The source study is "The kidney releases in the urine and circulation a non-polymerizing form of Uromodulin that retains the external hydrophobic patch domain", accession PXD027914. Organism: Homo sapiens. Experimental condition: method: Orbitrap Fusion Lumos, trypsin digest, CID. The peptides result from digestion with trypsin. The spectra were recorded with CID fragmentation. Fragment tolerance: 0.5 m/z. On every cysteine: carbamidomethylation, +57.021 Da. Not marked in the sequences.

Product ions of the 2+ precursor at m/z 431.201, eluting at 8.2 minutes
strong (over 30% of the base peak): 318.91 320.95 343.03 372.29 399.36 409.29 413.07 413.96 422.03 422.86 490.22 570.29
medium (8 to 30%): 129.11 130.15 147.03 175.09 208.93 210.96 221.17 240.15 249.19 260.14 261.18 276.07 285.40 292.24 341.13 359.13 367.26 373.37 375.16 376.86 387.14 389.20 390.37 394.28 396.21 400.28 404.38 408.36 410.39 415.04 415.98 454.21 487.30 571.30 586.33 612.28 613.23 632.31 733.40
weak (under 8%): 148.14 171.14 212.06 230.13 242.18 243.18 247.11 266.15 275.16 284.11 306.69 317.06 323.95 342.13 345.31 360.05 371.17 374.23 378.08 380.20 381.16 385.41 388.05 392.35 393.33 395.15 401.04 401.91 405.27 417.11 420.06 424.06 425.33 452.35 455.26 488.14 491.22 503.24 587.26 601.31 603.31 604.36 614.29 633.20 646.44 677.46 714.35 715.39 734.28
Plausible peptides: {"QGDADDLK": "60%", "NDEELNK": "5%"}
More than one sequence is compatible with the scan.
Measured neutral mass: 860.387 Da
Assigned peaks (top candidate):
129.11,y1-H2O
147.03,y1
242.18,y2-H2O
243.18,y2-NH3
260.14,y2
284.11,b3-NH3
367.26,y7 2+
372.29,b4
373.37,b4 13C
375.16,y3
422.03,precursor-H2O 2+
487.30,b5
488.14,b5 13C
490.22,y4
491.22,y4 13C
733.40,y7
734.28,y7 13C